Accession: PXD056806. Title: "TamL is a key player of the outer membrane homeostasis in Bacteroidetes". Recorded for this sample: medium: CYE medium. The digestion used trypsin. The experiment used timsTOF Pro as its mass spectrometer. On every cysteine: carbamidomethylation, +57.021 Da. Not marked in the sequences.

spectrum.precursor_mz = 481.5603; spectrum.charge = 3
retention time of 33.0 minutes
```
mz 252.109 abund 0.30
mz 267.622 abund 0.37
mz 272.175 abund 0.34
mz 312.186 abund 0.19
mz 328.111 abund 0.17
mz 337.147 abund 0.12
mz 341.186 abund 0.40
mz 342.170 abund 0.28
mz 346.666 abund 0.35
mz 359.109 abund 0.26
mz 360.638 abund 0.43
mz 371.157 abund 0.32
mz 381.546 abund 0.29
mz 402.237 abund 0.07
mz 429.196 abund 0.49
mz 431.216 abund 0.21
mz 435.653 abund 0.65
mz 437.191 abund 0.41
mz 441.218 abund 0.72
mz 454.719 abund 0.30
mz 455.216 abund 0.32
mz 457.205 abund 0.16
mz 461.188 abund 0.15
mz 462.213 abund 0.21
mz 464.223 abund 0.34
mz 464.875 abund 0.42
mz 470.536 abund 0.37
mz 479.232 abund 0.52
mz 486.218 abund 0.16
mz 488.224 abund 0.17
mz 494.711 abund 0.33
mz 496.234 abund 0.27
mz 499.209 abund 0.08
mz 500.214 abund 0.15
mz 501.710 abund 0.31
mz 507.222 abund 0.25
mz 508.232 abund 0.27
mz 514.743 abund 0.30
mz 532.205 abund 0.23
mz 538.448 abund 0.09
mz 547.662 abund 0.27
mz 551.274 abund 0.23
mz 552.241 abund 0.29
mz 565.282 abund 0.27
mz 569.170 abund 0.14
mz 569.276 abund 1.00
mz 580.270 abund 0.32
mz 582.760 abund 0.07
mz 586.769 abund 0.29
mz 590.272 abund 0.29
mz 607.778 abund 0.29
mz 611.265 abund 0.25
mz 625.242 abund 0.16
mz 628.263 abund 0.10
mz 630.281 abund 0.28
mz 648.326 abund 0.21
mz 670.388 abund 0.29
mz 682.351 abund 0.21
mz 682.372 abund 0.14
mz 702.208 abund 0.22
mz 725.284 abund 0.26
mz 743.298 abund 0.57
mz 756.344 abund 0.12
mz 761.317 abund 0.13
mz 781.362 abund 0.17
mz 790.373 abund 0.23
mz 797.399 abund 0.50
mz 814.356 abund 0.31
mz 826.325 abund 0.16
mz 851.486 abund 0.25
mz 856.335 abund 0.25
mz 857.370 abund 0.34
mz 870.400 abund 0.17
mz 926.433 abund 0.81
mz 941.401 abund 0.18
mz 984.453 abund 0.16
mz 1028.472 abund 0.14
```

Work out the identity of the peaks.
* 441.218 = y3 +EHR
* 569.276 = y4 +Q
* 682.372 = y5 +L
* 797.399 = y6 +D
* 926.433 = y7 +E
* 761.317 = b6
* 551.274 = y4-H2O
* 454.719 = y7-H2O++
* 500.214 = b4-NH3
* 628.263 = b5-H2O
* 743.298 = b6-H2O
* 857.370 = b7-NH3
* 984.453 = b8-H2O
* 532.205 = int(WTED)

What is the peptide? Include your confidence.
1) QTWTEDLQEHR | 0.99

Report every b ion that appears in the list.
b6.

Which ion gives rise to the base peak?
The annotation at m/z 569.276 is y4, which stands for the last 4 residues (QEHR), charge 1+.